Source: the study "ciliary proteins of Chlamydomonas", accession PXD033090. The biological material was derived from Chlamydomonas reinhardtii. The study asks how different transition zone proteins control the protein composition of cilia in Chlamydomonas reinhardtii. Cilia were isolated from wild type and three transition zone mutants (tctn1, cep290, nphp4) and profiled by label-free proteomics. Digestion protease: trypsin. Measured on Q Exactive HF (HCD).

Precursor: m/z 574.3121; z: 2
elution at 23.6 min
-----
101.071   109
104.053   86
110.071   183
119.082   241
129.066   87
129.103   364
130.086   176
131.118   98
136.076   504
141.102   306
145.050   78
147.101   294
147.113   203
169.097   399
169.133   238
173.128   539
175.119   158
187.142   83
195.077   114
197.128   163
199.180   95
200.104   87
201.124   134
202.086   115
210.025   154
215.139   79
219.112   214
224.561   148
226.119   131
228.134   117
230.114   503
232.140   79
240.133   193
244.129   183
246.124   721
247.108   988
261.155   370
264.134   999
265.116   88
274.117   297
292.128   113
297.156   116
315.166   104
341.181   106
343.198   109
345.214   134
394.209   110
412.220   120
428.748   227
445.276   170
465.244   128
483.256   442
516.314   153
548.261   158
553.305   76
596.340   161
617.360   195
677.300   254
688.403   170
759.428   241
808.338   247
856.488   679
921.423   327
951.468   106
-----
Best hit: QYPAATAAINK
Conf.: 99%
Elemental formula: C51H82N14O16
Calculated mass: 1146.6033 Da
Share of listed intensity explained: 41%
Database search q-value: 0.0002
Residues the ladder does not order: Q1-Y2, A8-I9
Interpreted peaks:
-----
101.071   109 a1
104.053   86 unknown
110.071   183 unknown
119.082   241 unknown
129.066   87 unknown
129.103   364 y1-18
130.086   176 y1-17
131.118   98 unknown
136.076   504 Imm-Y
141.102   306 unknown
145.050   78 unknown
147.101   294 unknown
147.113   203 y1
169.097   399 unknown
169.133   238 unknown
173.128   539 unknown
175.119   158 unknown
187.142   83 unknown
195.077   114 unknown
197.128   163 unknown
199.180   95 unknown
200.104   87 unknown
201.124   134 unknown
202.086   115 unknown
210.025   154 unknown
215.139   79 unknown
219.112   214 unknown
224.561   148 unknown
226.119   131 unknown
228.134   117 unknown
230.114   503 unknown
232.140   79 unknown
240.133   193 int PAA
244.129   183 y2-17
246.124   721 unknown
247.108   988 unknown
261.155   370 y2
264.134   999 a2
265.116   88 unknown
274.117   297 b2-18
292.128   113 b2
297.156   116 unknown
315.166   104 int AATA
341.181   106 int PAAT
343.198   109 unknown
345.214   134 unknown
394.209   110 unknown
412.220   120 int PAATA
428.748   227 y9^2+
445.276   170 y4
465.244   128 unknown
483.256   442 int PAATAA
516.314   153 y5
548.261   158 unknown
553.305   76 unknown
596.340   161 unknown
617.360   195 y6
677.300   254 unknown
688.403   170 y7
759.428   241 y8
808.338   247 unknown
856.488   679 y9
921.423   327 unknown
951.468   106 unknown
-----